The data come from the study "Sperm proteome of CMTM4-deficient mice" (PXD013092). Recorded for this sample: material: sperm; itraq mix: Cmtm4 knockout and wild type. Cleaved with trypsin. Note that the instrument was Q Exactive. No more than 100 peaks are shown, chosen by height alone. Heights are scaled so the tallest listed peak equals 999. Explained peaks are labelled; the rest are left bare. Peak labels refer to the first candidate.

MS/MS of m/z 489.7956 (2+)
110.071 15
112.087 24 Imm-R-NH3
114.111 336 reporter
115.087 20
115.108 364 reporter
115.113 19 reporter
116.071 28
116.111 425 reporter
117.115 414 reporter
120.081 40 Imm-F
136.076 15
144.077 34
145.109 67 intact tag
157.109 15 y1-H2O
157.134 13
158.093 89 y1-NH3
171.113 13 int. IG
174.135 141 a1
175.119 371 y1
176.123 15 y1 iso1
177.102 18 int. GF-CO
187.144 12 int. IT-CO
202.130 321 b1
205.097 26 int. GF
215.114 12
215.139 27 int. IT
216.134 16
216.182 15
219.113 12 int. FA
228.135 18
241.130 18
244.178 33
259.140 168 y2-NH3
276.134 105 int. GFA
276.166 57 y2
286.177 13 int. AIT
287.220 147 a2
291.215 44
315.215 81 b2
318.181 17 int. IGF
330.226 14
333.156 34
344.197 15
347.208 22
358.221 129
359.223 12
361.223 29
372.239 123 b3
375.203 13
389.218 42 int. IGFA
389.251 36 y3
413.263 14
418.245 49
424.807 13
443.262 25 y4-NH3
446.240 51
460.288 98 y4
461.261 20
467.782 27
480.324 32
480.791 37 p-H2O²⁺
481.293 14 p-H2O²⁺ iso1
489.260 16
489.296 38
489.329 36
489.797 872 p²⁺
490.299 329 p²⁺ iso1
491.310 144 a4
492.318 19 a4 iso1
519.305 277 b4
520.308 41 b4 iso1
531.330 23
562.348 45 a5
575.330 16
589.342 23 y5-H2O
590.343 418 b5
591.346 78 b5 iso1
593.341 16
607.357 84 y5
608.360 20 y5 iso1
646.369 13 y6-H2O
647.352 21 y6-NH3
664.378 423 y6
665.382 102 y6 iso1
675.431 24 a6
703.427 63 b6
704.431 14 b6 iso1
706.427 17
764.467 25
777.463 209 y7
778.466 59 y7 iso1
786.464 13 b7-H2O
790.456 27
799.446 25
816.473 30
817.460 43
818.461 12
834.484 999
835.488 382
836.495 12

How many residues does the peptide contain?
Residues: 8.

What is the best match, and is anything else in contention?
(+144.10)-GIGFAITR - very high, 99%

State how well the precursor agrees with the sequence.
The calculated m/z equals 489.7963; accordingly, the error equals -1.4 ppm.